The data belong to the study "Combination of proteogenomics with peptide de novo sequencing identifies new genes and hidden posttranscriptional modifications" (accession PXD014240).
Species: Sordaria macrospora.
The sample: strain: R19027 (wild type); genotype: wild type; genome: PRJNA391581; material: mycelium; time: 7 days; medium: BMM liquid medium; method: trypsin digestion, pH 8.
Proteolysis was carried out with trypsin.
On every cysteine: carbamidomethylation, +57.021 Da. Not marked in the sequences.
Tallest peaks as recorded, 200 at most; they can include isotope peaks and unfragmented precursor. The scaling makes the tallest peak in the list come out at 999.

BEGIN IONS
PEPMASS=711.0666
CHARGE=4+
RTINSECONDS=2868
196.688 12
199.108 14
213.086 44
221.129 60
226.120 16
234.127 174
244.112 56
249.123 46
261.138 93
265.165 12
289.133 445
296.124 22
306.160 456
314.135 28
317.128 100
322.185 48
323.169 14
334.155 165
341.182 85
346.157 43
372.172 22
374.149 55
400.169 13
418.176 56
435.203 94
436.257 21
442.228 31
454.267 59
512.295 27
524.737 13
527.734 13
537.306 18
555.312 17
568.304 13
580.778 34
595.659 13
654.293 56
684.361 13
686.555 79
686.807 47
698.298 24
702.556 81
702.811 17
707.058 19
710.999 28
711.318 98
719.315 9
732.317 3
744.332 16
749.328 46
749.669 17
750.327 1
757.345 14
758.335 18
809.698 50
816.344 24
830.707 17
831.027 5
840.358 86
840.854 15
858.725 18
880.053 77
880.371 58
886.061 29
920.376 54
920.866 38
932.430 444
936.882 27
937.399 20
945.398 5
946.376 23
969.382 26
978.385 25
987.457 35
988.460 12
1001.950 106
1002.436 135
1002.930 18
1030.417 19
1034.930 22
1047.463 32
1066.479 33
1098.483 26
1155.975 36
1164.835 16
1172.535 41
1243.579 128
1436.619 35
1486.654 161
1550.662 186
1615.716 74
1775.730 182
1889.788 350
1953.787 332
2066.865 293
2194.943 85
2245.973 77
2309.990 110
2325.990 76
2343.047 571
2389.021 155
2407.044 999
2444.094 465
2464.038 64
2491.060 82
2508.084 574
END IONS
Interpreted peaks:
  265.165 y4²⁺
  322.185 y5²⁺
  932.430 y7
  1047.463 y8
  580.778 y9²⁺
  654.293 y10²⁺
  1436.619 y11
  1550.662 y12
  840.358 y13²⁺
  920.376 y14²⁺
  1953.787 y15
  2066.865 y16
  2194.943 y17
  732.317 y17³⁺
  2309.990 y18
  2407.044 y19
  2508.084 y20
  334.155 b2
  435.203 b3
  512.295 y4-NH3
  1243.579 y10-CH4SO
  1615.716 y13-CH4SO
  1889.788 y15-CH4SO
  2343.047 y19-CH4SO
  2389.021 y19-H2O
  2444.094 y20-CH4SO
  2491.060 y20-NH3
  306.160 a2
  199.108 int. TP
  213.086 int. PD
  221.129 int. FT-CO
  249.123 int. FT
  296.124 int. TPD-H2O
  314.135 int. TPD
  341.182 int. PDK
  442.228 int. TPDK
  454.267 int. PDKL
  568.304 int. PDKLN
  840.854 y13²⁺ 13C
Rank 1: WFTPDKLNCENEM(ox)LDCENPTRR (0.99)
Molecular formula: C118H181N35O41S3
Precursor error: +2.0 ppm
Share of listed intensity explained: 66%
From protein: Multicopper oxidase (SMACR_03042, A0A8S8ZTW7)
Protein positions: 637-658
Neutral mass: 2840.237 Da